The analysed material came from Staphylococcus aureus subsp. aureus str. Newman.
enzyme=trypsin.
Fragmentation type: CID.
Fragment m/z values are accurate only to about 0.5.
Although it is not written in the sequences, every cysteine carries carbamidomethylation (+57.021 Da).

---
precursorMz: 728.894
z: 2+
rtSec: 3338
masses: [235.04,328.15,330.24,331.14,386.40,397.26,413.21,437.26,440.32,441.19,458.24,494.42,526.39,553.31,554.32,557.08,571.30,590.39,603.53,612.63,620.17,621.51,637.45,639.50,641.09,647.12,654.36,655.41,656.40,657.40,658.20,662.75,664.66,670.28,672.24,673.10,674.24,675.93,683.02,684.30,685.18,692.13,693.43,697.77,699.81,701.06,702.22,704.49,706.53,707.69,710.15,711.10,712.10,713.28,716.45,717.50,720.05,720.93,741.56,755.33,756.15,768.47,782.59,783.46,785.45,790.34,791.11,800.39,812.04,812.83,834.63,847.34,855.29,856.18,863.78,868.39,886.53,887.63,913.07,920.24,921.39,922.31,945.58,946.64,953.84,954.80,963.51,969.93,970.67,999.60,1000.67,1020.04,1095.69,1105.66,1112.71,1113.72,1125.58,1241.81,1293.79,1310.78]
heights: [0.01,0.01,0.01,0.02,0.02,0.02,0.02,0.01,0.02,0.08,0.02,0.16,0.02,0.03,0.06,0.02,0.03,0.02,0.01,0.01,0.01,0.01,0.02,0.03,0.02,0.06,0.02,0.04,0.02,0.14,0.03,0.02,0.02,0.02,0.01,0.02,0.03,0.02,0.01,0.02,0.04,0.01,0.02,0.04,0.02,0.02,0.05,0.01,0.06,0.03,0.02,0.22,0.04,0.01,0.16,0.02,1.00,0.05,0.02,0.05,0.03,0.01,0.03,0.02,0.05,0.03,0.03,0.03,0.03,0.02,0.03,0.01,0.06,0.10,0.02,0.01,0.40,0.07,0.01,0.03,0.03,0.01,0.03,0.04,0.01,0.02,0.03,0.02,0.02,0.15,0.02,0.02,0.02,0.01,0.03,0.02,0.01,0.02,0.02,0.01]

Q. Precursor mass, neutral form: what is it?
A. Multiplying (m/z − 1.00728) by 2 gives a neutral mass of 1455.773 Da.

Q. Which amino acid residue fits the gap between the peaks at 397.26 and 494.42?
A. The observed gap, 97.16, agrees with the residue mass of proline (P), 97.05.

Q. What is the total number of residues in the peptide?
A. The peptide has 12 residues.

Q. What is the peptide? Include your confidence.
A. QSELITQYPHLK, 0.99

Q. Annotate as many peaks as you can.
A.
mz,ion
397.26,y3
440.32,b4-H2O
441.19,b4-NH3
494.42,y4
553.31,b5-H2O
554.32,b5-NH3
571.30,b5
654.36,b6-H2O
655.41,b6-NH3
656.40,b6-NH3 isotope
657.40,y5
720.05,prec-H2O++
785.45,y6
800.39,b7
886.53,y7
887.63,y7 isotope
945.58,b8-H2O
963.51,b8
999.60,y8
1000.67,y8 isotope
1095.69,y9-NH3
1112.71,y9
1113.72,y9 isotope